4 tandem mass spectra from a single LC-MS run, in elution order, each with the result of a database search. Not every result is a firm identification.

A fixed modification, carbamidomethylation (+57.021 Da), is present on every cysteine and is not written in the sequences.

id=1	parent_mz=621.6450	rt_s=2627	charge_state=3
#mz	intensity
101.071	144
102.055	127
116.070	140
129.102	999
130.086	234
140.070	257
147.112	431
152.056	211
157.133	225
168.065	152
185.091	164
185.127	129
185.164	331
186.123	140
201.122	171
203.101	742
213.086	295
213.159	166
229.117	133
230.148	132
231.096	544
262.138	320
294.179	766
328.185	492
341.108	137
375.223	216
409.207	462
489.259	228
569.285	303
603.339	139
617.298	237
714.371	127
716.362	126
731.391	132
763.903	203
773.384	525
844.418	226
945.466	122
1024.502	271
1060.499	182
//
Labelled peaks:
| m/z | ion |
|---|---|
| 147.11 | y1+ |
| 262.14 | y2+ |
| 375.22 | y3+ |
| 603.34 | y5+ |
| 731.39 | y6+ |
| 231.10 | b2+ |
| 129.10 | y1-H2O+ |
| 130.09 | y1-NH3+ |
| 714.37 | y6-NH3+ |
| 213.09 | b2-H2O+ |
| 203.10 | a2+ |
| 328.19 | internal VLD |
| 101.07 | imm. Q |
| 102.06 | imm. E |
Best hit: TEVEM(+15.99)K(+42.01)EQVQEVLDK - 90%
Mods: oxidation on M5 and acetylation on K6 | Bonds covered: 6 of 14 | Residues the ladder does not order: T1-E2, V3-V9, E11-V12

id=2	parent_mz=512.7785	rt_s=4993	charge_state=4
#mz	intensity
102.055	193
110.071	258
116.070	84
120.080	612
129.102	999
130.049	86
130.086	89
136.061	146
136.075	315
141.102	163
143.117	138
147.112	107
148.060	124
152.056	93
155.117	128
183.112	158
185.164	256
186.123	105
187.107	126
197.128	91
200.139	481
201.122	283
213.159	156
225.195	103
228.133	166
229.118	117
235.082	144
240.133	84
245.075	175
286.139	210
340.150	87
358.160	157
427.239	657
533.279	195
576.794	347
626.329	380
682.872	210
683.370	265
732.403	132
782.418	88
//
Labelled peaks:
| m/z | ion |
|---|---|
| 427.24 | y8++ |
| 533.28 | y10++ |
| 576.79 | y11++ |
| 626.33 | y12++ |
| 682.87 | y13++ |
| 732.40 | y14++ |
| 228.13 | b2+ |
| 340.15 | b3-NH3+ |
| 200.14 | a2+ |
| 358.16 | internal LED |
| 102.06 | imm. E |
| 110.07 | imm. H |
| 683.37 | y13++ iso1 |
Best hit: NLEDIVIVSPDHGGVTRAR - 90%
Mods: none | Bonds covered: 7 of 18 | Species: Bacillus subtilis | Residues the ladder does not order: N1-L2, E3-I5, P10-D11, H12-R19

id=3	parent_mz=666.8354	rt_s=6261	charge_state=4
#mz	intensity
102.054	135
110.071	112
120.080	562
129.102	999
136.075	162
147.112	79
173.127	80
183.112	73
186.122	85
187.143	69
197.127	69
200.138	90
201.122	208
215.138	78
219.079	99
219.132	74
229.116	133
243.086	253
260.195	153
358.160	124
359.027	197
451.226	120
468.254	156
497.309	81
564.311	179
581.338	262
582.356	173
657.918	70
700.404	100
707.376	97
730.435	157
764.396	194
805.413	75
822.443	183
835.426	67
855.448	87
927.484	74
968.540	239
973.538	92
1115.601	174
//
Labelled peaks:
| m/z | ion |
|---|---|
| 147.11 | y1+ |
| 707.38 | y7+ |
| 764.40 | y8+ |
| 835.43 | y9+ |
| 129.10 | y1-H2O+ |
| 215.14 | y4-NH3++ |
| 219.08 | a2+ |
| 102.05 | imm. E |
Best hit: DMAKAQEELAEKVVEGTAGGGM(+15.99)VTVK - 60%; another sequence or form - 40%

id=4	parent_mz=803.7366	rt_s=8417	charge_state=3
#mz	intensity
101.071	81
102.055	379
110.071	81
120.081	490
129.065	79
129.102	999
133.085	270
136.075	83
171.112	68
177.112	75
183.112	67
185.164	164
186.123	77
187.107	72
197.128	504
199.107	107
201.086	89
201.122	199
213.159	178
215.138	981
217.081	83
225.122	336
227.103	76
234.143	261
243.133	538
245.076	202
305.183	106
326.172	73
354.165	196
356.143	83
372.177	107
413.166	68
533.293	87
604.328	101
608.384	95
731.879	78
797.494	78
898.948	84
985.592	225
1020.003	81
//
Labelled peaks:
| m/z | ion |
|---|---|
| 234.14 | y2+ |
| 305.18 | y3+ |
| 533.29 | y5+ |
| 604.33 | y6+ |
| 731.88 | y14++ |
| 243.13 | b2+ |
| 372.18 | b3+ |
| 129.10 | y1-H2O+ |
| 225.12 | b2-H2O+ |
| 354.17 | b3-H2O+ |
| 102.06 | a1+ |
| 215.14 | a2+ |
| 101.07 | internal GA-CO |
| 129.07 | internal GA |
| 171.11 | internal VA |
| 185.16 | internal LV-CO |
| 201.09 | internal AE |
| 213.16 | internal LV |
| 217.08 | internal ED-CO |
| 245.08 | internal ED |
| 120.08 | imm. F |
Best hit: EIELEDAFENM(+15.99)GAKLVAEVASK - 90%
Mods: oxidation on M11 | Bonds covered: 7 of 21 | Species: Bacillus subtilis | Residues the ladder does not order: E1-I2, L4-F8, E9-V16, E18-V19, S21-K22

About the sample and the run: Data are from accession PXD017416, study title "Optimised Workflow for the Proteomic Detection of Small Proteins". Organism: Bacillus subtilis subsp. subtilis str. 168. Conditions of this sample: strain: 168 trp+; material: cells (intracellular proteins); extract: Lys-C digest; method: Q Exactive, HCD. The technique used to fragment the peptides was HCD.